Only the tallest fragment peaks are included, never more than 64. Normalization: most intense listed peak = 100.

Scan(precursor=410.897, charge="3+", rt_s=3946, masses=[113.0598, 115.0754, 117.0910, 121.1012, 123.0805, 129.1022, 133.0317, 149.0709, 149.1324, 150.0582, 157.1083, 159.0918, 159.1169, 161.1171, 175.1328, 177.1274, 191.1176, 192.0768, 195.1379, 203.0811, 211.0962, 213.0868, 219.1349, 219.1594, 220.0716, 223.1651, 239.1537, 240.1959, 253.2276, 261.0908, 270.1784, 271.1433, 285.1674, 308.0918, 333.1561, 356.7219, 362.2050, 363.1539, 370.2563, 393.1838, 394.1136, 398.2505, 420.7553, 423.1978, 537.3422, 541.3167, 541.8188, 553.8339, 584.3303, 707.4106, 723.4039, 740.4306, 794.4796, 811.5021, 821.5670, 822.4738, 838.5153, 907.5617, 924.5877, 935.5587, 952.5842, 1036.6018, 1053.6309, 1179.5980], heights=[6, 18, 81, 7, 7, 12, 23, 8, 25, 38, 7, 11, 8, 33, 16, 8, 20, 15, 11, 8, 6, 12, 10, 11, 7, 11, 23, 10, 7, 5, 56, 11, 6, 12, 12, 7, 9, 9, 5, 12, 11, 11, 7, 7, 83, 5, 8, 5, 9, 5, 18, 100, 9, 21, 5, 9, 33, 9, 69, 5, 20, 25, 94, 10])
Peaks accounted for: [(150.0582, "y1"), (285.1674, "b2"), (398.2505, "b3"), (584.3303, "b4"), (740.4306, "b5"), (952.5842, "b7"), (541.3167, "b8²⁺"), (261.0908, "y2-H2O"), (191.1176, "b3-NH3²⁺"), (723.4039, "b5-NH3"), (362.2050, "b5-NH3²⁺"), (822.4738, "b6-NH3"), (935.5587, "b7-NH3"), (370.2563, "a3"), (924.5877, "a7"), (159.0918, "immonium W")]
What it could be:
#1 RQLWRVLEM (firm, 99%)
Molecular formula: C55H91N17O13S
Explained intensity: 29%
From protein: Guanine nucleotide-binding protein-like 1 (GNL1, P36915)
Residues: 179-187
Order taken from the database: R1-Q2, V6-L7

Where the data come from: The sample material stems from Homo sapiens. Conditions of this sample: material: lung tumor tissue; clinical group: non-small cell lung carcinoma; extract: MHC class I immunoprecipitation (W6/32), eluted peptides. There was no protease digestion in this experiment. Acquisition was done on orbitrap.